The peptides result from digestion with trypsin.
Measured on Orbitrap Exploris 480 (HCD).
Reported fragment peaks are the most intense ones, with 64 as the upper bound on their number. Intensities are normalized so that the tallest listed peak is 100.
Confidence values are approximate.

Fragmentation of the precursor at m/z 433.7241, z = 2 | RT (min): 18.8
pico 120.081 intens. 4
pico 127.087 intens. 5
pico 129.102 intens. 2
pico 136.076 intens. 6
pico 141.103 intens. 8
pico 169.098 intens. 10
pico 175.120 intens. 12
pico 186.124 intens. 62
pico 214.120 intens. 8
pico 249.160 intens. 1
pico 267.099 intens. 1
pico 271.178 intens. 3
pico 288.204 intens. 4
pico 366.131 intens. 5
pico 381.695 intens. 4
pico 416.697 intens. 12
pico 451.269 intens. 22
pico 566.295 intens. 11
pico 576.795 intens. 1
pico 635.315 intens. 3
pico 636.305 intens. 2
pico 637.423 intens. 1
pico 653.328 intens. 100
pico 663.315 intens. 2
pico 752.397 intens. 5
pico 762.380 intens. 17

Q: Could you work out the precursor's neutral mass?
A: 865.434 Da, found by subtracting 1.00728 from the m/z and multiplying the difference by 2.

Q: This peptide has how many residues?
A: The peptide is 7 residues long.

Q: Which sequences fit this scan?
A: NVSDYIR (99%)

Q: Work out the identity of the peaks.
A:
175.120,y1 +R
288.204,y2 +I
451.269,y3 +Y
566.295,y4 +D
653.328,y5 +S
752.397,y6 +V
214.120,b2 +NV
271.178,y2-NH3
635.315,y5-H2O
636.305,y5-NH3
186.124,a2
366.131,SDY internal
136.076,immonium Y

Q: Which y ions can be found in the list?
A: y1, y2, y3, y4, y5 and y6.

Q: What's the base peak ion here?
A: m/z 653.328 is identified as y5, representing the last 5 residues (SDYIR), charge 1+.